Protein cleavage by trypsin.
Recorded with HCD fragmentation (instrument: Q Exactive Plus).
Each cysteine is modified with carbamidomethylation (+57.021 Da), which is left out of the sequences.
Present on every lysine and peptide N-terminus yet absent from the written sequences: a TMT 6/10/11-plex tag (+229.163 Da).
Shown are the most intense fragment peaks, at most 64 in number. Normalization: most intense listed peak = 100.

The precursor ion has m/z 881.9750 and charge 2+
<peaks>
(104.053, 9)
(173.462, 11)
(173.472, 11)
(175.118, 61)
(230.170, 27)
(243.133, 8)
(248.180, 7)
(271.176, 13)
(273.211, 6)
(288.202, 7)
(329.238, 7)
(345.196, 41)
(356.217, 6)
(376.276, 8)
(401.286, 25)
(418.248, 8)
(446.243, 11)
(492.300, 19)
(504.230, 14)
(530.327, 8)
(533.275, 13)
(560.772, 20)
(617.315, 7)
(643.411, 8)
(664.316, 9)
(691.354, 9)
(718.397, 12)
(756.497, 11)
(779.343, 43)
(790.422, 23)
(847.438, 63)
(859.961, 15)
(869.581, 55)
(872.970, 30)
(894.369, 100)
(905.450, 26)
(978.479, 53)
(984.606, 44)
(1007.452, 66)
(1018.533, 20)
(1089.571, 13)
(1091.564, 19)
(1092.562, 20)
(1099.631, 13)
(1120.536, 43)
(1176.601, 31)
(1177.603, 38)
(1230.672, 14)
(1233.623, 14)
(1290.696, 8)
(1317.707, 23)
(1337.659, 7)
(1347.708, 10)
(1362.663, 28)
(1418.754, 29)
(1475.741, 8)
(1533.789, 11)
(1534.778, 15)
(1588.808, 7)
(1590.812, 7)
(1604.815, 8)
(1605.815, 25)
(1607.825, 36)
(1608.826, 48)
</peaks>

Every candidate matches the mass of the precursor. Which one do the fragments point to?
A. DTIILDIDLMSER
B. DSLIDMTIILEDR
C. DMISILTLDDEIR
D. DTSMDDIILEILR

Answer: D

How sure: 99%
Fragment assignments: 894.369 -> b6, 1007.452 -> b7, 175.118 -> y1, 869.581 -> y7, 984.606 -> y8, 1120.536 -> b8, 779.343 -> b5, 345.196 -> b1, 872.970 -> parent-H2O++, 1418.754 -> y12, 1362.663 -> b10, 230.170 -> intact tag, 401.286 -> y3, 1317.707 -> y11, 1233.623 -> b9, 1230.672 -> y10, 1099.631 -> y9, 533.275 -> b3, 271.176 -> y2-NH3, 756.497 -> y6, 446.243 -> b2, 664.316 -> b4, 104.053 -> Imm-M, 643.411 -> y5, 1475.741 -> b11, 530.327 -> y4, 243.133 -> internal LE, 418.248 -> a2, 288.202 -> y2, 356.217 -> internal ILE